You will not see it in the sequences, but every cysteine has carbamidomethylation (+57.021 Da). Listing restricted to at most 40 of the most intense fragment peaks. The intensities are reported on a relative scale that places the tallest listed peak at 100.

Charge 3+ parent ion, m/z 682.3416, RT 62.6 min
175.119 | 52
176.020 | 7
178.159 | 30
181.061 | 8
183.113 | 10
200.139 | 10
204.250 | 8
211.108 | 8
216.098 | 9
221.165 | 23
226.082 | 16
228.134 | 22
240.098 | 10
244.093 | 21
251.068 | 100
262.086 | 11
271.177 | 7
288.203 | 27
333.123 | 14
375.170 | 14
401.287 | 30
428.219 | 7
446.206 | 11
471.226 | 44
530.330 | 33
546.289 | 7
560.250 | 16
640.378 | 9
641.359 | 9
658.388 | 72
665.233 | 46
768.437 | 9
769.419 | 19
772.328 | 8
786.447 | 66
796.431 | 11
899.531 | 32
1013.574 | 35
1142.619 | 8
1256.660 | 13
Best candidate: LNM[Oxidation]ANTQNENLQQELLR
Estimated probability: 99%
Modified residues: oxidation on M3 | Molecular formula: C83H141N27O31S | Calculated monoisotopic mass: 2044.0008 Da | Mass error: +1.1 ppm | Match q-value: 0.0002
Assigned peaks:
y1: 175.119
a2: 200.139
b2-NH3: 211.108
NT internal: 216.098
NE-H2O internal: 226.082
b2: 228.134
NE internal: 244.093
NM[Oxidation] internal: 262.086
y2-NH3: 271.177
y2: 288.203
NM[Oxidation]A internal: 333.123
b3: 375.170
y3: 401.287
b4: 446.206
y4: 530.330
b5: 560.250
y5-H2O: 640.378
y5-NH3: 641.359
y5: 658.388
y6-H2O: 768.437
y6-NH3: 769.419
b7-NH3: 772.328
y6: 786.447
y7: 899.531
y8: 1013.574
y9: 1142.619
y10: 1256.660

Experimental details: The sample was digested using trypsin. Source instrument: Q Exactive.